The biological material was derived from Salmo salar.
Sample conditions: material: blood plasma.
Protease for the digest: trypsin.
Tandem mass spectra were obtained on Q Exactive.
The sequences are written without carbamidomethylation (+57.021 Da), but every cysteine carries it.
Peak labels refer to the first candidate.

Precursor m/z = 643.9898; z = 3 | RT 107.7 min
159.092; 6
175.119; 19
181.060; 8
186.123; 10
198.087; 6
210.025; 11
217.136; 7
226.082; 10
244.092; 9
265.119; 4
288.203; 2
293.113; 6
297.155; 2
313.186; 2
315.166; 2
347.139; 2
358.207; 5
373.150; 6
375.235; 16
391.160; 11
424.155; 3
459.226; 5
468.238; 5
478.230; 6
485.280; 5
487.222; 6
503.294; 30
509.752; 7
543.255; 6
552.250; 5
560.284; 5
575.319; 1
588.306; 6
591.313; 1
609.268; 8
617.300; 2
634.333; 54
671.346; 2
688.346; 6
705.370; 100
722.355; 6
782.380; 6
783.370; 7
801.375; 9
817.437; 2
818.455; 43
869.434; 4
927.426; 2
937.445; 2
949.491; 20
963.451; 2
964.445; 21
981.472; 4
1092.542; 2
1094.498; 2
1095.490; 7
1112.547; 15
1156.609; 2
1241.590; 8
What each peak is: 175.12 [y1] | 186.12 [int GK] | 226.08 [b2-H2O] | 244.09 [b2] | 265.12 [int EY-CO] | 288.20 [y2] | 293.11 [int EY] | 297.16 [int GKE-H2O] | 315.17 [int GKE] | 347.14 [int MQS] | 358.21 [y3-NH3] | 373.15 [b3-H2O] | 375.24 [y3] | 391.16 [b3] | 424.16 [int EYM] | 478.23 [int GKEY] | 485.28 [y4-H2O] | 487.22 [b4-NH3] | 503.29 [y4] | 543.26 [b5-H2O] | 552.25 [int KEYM] | 634.33 [y5] | 671.35 [b6-H2O] | 688.35 [y6-NH3] | 705.37 [y6] | 801.38 [b7-NH3] | 818.46 [y7] | 949.49 [y8] | 963.45 [b8-H2O] | 964.45 [b8-NH3] | 981.47 [b8] | 1094.50 [b9-H2O] | 1095.49 [b9-NH3] | 1241.59 [y10]
Ranking:
#1 QDFLGKEYMIAMQSLR (99%)
Modifications: none | Chemical formula: C85H136N22O25S2 | Share of listed intensity explained: 77% | Cleavages seen: 11 of 15 | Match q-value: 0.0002 | Precursor neutral mass: 1928.948 Da | Order not fixed by the main ion series: Q1-D2, L4-K6, E7-Y8